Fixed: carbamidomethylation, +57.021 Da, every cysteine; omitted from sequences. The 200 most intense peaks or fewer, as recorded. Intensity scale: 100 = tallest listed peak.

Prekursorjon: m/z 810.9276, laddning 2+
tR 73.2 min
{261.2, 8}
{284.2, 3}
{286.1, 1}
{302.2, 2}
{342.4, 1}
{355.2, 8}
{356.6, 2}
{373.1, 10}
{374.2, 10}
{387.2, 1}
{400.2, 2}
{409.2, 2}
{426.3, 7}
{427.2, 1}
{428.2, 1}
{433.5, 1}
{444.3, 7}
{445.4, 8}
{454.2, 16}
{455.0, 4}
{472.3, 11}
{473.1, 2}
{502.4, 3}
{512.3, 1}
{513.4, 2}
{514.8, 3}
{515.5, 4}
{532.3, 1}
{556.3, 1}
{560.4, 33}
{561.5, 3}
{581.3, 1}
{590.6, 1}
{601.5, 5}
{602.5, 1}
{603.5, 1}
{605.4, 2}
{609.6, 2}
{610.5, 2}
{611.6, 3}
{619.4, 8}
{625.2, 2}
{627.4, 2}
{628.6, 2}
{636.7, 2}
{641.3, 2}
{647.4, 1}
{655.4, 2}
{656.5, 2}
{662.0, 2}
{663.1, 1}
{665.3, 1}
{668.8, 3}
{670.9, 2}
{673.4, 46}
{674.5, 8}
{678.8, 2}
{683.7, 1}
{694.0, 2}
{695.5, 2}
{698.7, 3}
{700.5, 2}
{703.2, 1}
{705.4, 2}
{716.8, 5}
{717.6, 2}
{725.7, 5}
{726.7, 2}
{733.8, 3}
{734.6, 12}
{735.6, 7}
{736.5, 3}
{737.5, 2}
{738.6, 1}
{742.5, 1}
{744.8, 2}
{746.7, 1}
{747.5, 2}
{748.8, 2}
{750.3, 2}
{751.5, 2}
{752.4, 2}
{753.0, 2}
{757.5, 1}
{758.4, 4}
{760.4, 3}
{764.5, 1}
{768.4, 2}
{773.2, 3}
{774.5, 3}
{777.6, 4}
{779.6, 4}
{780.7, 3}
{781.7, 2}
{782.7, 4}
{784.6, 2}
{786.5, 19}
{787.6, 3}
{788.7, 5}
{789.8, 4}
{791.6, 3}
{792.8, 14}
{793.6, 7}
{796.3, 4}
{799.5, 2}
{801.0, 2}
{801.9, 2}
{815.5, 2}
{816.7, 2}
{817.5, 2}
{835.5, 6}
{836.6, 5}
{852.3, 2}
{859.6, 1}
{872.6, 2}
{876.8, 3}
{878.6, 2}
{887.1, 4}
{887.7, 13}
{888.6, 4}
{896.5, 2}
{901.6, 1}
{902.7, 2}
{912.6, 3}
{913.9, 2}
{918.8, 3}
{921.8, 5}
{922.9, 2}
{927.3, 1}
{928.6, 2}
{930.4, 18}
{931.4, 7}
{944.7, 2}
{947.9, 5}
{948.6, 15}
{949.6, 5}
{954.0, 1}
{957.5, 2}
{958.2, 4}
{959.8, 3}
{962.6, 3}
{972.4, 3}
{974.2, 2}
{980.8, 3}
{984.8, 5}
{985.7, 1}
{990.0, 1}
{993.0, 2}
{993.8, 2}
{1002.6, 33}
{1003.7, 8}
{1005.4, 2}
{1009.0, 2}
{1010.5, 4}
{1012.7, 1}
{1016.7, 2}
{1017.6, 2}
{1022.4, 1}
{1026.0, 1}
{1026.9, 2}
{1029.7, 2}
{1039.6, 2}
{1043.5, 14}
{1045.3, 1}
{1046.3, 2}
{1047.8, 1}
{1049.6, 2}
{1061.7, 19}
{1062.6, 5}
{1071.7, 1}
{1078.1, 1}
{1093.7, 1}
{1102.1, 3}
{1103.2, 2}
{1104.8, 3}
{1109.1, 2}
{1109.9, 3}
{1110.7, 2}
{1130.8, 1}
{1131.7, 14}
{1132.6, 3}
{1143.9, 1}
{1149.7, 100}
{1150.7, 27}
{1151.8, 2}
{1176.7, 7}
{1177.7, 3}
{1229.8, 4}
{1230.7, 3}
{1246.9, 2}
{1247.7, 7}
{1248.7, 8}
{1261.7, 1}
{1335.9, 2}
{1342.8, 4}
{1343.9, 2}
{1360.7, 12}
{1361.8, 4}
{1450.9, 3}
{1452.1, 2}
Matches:
- AVDSVFDTILDALKN (very high, 99%)
Formula: C72H117N17O25
Theoretical neutral mass: 1619.8407 Da
Mass error: -0.0 ppm
Backbone bonds with an ion: 10 of 14
From protein: DNA-binding protein HU 1 (hbs, P08821)
Species: Bacillus subtilis
Order taken from the database: A1-S4, K14-N15
Ion assignments: [(261.2, "y2"), (355.2, "b4-H2O"), (373.1, "b4"), (374.2, "y3"), (445.4, "y4"), (454.2, "b5-H2O"), (455.0, "b5-H2O iso1"), (472.3, "b5"), (473.1, "b5 iso1"), (560.4, "y5"), (561.5, "y5 iso1"), (601.5, "b6-H2O"), (602.5, "b6-H2O iso1"), (619.4, "b6"), (655.4, "y6-H2O"), (673.4, "y6"), (674.5, "y6 iso1"), (734.6, "b7"), (735.6, "b7 iso1"), (786.5, "y7"), (787.6, "y7 iso1"), (835.5, "b8"), (887.7, "y8"), (888.6, "y8 iso1"), (930.4, "b9-H2O"), (931.4, "b9-H2O iso1"), (948.6, "b9"), (949.6, "b9 iso1"), (1002.6, "y9"), (1003.7, "y9 iso1"), (1043.5, "b10-H2O"), (1061.7, "b10"), (1062.6, "b10 iso1"), (1131.7, "y10-H2O"), (1149.7, "y10"), (1150.7, "y10 iso1"), (1176.7, "b11"), (1177.7, "b11 iso1"), (1229.8, "b12-H2O"), (1247.7, "b12"), (1248.7, "y11"), (1342.8, "b13-H2O"), (1343.9, "b13-H2O iso1"), (1360.7, "b13"), (1361.8, "b13 iso1")]

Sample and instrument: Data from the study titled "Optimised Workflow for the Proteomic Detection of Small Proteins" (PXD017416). Organism of origin: Bacillus subtilis subsp. subtilis str. 168. The proteins were cleaved with trypsin. Note that fragmentation was by CID. MS2 resolution: low (0.5 m/z tolerance).